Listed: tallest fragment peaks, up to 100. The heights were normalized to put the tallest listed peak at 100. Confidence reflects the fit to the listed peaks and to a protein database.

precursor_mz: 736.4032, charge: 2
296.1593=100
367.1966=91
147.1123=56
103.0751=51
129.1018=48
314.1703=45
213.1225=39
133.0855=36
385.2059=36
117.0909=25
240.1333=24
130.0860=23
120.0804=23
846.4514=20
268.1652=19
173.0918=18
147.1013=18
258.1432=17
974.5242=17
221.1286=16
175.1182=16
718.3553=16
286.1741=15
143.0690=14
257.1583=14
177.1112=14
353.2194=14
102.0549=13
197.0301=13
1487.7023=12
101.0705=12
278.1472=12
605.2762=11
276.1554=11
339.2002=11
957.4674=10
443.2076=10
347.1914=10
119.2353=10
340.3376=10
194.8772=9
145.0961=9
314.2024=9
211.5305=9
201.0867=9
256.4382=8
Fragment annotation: 147.1123 = y1 | 276.1554 = y2 | 347.1914 = y3 | 605.2762 = y5 | 718.3553 = y6 | 846.4514 = y7 | 974.5242 = y8 | 213.1225 = b2 | 314.1703 = b3 | 385.2059 = b4 | 129.1018 = y1-H2O | 130.0860 = y1-NH3 | 258.1432 = y2-H2O | 296.1593 = b3-H2O | 367.1966 = b4-H2O | 286.1741 = a3 | 145.0961 = AT-CO internal | 173.0918 = AT internal | 201.0867 = EA internal | 257.1583 = QK internal | 101.0705 = imm. Q | 102.0549 = imm. E
Candidate: (fo)-LATALQKLEEAEK [probable, 90%]
Theoretical neutral mass: 1470.7930 Da | Error: -0.8 ppm | Cleavages seen: 10 of 12 | Measured neutral mass: 1470.792 Da | Residues the ladder does not order: L1-A2

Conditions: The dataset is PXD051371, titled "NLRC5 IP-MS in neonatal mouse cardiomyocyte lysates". organism=Mus musculus. Enzymatic digestion was performed using trypsin. Which instrument and fragmentation? Q Exactive HF and HCD.